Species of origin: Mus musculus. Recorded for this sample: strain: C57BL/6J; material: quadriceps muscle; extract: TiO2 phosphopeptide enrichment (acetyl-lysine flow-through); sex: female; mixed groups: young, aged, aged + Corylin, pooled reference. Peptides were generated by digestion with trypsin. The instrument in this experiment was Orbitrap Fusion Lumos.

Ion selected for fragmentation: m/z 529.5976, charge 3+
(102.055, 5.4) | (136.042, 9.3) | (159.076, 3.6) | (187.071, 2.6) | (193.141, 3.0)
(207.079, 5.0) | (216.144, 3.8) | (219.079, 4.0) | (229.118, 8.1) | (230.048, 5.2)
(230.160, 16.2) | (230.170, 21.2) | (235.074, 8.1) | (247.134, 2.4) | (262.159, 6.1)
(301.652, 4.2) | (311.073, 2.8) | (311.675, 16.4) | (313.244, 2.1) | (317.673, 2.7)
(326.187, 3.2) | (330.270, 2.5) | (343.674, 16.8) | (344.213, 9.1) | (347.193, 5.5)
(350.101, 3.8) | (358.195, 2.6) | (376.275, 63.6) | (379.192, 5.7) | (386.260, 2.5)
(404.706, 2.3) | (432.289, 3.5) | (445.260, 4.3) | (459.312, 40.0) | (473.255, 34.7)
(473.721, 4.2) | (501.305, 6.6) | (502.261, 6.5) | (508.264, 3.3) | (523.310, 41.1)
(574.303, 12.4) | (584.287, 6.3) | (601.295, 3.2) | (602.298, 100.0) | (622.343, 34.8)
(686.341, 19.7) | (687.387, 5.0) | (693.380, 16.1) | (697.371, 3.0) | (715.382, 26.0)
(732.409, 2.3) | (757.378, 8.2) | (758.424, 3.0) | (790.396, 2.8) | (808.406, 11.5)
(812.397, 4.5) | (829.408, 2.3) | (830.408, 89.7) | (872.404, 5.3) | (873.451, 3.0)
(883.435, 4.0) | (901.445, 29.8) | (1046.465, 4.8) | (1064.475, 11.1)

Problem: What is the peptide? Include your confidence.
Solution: (tmt)-NEELDAM(diox)M(ox)K(tmt)
Certainty: probable, 90%

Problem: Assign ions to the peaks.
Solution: immonium E (102.055), int DA-28 (159.076), int DA (187.071), int AM(diox)-28 (207.079), int LD (229.118), y(2)-64^2 (230.160), tag ion (230.170), int AM(diox) (235.074), y(2)^2 (262.159), int M(diox)M(ox) (311.073), y(3)-64^2 (311.675), y(3)^2 (343.674), b(1) (344.213), y(4)-64^2 (347.193), int DAM(diox) (350.101), y(1) (376.275), y(4)^2 (379.192), a(2) (445.260), y(2)-64 (459.312), b(2) (473.255), parent-64^3 (508.264), y(2) (523.310), a(3) (574.303), b(3)-18 (584.287), b(3) (602.298), y(3)-64 (622.343), y(3) (686.341), a(4) (687.387), y(4)-64 (693.380), b(4)-18 (697.371), b(4) (715.382), y(4) (757.378), y(5)-64 (808.406), b(5)-18 (812.397), b(5) (830.408), y(5) (872.404), a(6) (873.451), b(6)-18 (883.435), b(6) (901.445), b(7)-18 (1046.465), b(7) (1064.475)

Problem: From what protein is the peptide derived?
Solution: Myosin regulatory light chain 11 (Myl11, P97457), residues 64 to 72 (not unique: other genes encoding it, 1).

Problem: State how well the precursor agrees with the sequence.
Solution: -1.5 ppm, based on a calculated m/z of 529.5984.